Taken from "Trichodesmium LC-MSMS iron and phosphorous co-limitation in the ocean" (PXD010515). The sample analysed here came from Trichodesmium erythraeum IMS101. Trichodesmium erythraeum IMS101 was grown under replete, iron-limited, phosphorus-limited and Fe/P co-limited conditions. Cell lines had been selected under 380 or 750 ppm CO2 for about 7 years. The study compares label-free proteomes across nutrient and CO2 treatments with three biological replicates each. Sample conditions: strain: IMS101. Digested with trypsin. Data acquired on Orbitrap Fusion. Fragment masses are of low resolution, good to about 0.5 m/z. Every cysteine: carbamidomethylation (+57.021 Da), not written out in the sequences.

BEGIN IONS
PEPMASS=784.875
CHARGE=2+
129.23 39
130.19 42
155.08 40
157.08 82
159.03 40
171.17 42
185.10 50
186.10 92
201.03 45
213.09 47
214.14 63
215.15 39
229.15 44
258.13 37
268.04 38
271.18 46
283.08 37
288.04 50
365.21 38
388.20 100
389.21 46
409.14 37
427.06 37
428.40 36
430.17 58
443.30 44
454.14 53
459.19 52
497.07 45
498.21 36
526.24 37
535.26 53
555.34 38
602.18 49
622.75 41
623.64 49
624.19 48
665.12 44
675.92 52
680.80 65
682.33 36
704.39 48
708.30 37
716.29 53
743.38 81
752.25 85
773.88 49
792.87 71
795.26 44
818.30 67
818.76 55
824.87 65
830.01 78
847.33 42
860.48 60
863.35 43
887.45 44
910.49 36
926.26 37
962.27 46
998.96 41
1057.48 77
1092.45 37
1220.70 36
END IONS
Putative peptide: NVAGAVM[+15.9949]DM[+15.9949]LFPGSK
Estimated confidence: 0.90
Other contenders: n/a
Modifications: oxidation on M7 and oxidation on M9
Theoretical neutral mass: 1567.7375 Da
Share of listed intensity explained: 15%
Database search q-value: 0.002
From protein: Cyanophycin synthetase (Tery_1965, Q113V7)
Organism: Trichodesmium erythraeum
Order not shown by the fragments: N1-V2, A3-V6, M9-L10, P12-K15
Interpreted peaks:
- y4, 388.20
- y5, 535.26
- y7, 795.26
- y8, 910.49
- y9, 1057.48
- b2, 214.14
- a2, 186.10